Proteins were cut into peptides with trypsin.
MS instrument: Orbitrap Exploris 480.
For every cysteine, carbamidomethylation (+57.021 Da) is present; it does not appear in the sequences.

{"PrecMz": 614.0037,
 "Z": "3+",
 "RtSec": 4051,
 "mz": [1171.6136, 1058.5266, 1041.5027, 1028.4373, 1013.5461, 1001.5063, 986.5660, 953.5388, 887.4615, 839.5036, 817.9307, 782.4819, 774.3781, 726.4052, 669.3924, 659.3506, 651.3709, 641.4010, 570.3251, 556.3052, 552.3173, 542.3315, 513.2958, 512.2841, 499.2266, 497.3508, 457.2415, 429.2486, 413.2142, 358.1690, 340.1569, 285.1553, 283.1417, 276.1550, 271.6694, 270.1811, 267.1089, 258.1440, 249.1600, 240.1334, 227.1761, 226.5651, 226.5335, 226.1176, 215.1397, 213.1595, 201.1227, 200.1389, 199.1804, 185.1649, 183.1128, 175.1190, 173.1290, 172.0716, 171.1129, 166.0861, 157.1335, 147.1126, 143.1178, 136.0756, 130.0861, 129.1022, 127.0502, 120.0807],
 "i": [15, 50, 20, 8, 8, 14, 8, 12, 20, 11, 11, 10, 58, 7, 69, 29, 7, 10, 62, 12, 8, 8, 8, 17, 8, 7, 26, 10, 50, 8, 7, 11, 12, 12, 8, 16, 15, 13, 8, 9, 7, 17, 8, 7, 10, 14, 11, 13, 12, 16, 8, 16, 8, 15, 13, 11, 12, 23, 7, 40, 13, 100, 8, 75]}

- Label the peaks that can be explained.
  y1-H2O+ at 129.1022, imm. F at 120.0807, b7+ at 669.3924, b6+ at 570.3251, y6+ at 774.3781, y3+ at 413.2142, y9+ at 1058.5266, y5+ at 659.3506, b5+ at 457.2415, y1+ at 147.1126, y7+ at 887.4615, y9-NH3+ at 1041.5027, y4+ at 512.2841, internal-VI-CO at 185.1649, internal-GVI at 270.1811, internal-GN at 172.0716, internal-HE at 267.1089, y10+ at 1171.6136, y8+ at 1001.5063, internal-VI at 213.1595, y1-NH3+ at 130.0861, internal-LG at 171.1129, y2-H2O+ at 258.1440, b10+ at 953.5388, b3-H2O+ at 283.1417, y2+ at 276.1550, internal-LGN at 285.1553, b9+ at 839.5036, a7+ at 641.4010, b8+ at 782.4819, a5+ at 429.2486, internal-DFVH at 499.2266, b6-H2O+ at 552.3173, b4+ at 358.1690, a6+ at 542.3315, internal-LG-CO at 143.1178

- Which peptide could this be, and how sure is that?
  1. GDKGVIVLGNLDFVHEK - firm